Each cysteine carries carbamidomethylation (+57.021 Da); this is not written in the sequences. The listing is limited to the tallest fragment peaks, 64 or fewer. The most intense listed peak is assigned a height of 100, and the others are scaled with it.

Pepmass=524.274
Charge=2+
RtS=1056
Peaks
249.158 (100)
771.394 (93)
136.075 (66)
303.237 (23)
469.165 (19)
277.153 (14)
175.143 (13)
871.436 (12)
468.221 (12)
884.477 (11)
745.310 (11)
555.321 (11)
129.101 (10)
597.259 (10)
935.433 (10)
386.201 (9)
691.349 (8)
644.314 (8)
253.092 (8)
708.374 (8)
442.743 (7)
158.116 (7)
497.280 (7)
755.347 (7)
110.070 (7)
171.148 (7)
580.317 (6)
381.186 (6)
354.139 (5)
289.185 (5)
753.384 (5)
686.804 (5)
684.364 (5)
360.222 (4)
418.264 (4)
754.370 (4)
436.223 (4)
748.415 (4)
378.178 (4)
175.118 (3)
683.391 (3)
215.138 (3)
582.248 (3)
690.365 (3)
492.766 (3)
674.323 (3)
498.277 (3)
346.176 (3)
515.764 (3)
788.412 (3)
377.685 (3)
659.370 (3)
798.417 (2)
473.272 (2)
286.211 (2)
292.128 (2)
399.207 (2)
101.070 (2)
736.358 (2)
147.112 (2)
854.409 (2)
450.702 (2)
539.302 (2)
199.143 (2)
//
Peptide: YISEHDKK(me2) (low, 50%) / YISEHDK(me2)K (low, 40%)
Same sequence; the site is what is uncertain.
Organism: Flavobacterium johnsoniae
Matched peaks for the first candidate: imm. H (110.070), imm. Y (136.075), y1-NH3 (158.116), y1 (175.143), a2 (249.158), int. HD (253.092), b2 (277.153), y2-NH3 (286.211), y2 (303.237), b3-H2O (346.176), int. SEH (354.139), y6-NH3 2+ (377.685), int. HDK (381.186), y6 2+ (386.201), y3 (418.264), y7 2+ (442.743), int. SEHD (469.165), prec-NH3 2+ (515.764), y4 (555.321), y5 (684.364), b6 (745.310), y6-H2O (753.384), y6-NH3 (754.370), y6 (771.394), y7 (884.477)

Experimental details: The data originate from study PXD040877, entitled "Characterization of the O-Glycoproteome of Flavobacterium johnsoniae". The sample comes from Flavobacterium johnsoniae UW101. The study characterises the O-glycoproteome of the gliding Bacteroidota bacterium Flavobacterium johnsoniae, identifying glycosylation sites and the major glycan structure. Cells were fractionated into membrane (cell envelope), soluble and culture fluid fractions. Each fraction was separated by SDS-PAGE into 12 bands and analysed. Experimental condition: strain: UW101; material: soluble fraction; extract: SDS-PAGE gel bands, trypsin digest. Proteolytic enzyme: trypsin. Instrument = Orbitrap Fusion Lumos.